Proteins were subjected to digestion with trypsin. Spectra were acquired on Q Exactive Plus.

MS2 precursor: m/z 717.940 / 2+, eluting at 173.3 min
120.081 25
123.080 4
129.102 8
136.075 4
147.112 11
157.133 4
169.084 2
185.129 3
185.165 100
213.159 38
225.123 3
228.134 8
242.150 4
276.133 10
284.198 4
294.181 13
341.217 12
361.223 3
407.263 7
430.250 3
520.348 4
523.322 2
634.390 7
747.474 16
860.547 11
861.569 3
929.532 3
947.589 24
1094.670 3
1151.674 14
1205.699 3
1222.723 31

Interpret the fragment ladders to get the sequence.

A precursor at m/z 717.940 with charge 2+ means a neutral mass of 1433.865 Da.

Take water plus a proton (19.018) as the start and read the y series from the C-terminus:
y1 147.112: +128.094 = K
y2 294.181: +147.069 = F
y3 407.263: +113.082 = L/I
y4 520.348: +113.085 = L/I
y5 634.390: +114.042 = N
y6 747.474: +113.084 = L/I
y8 947.589: +200.115 = a mass that would fit L/I + S, or T + V
y9 1094.670: +147.081 = F
y10 1151.674: +57.004 = G
y11 1222.723: +71.049 = A
From the final y ion to the whole peptide (MH+): 212.15 = a mass that would fit L/I + V

The b-ion series, read from the N-terminus, with a start of 1.007 (one proton):
b2 213.159: +212.152 = a mass that would fit L/I + V
b3 284.198: +71.039 = A
b4 341.217: +57.019 = G

These singly charged ions give only part of the sequence: <212.152>AGF<200.115>LNLLFK. L is written for L/I.

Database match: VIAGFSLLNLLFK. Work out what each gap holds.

The gap of 212.152 is VI, calculated 212.152.
The gap of 200.115 is SL, calculated 200.116.
The whole peptide comes to 1433.865 Da, against 1433.865 measured.

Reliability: 99%
Peaks accounted for:
F immonium 120.081
y1-H2O 129.102
y1 147.112
internal IA-CO 157.133
internal IA 185.129
a2 185.165
b2 213.159
internal LN 228.134
internal IAG 242.150
internal AGF 276.133
b3 284.198
y2 294.181
b4 341.217
y3 407.263
y4 520.348
y5 634.390
y6 747.474
y8 947.589
y9 1094.670
y10 1151.674
y11-NH3 1205.699
y11 1222.723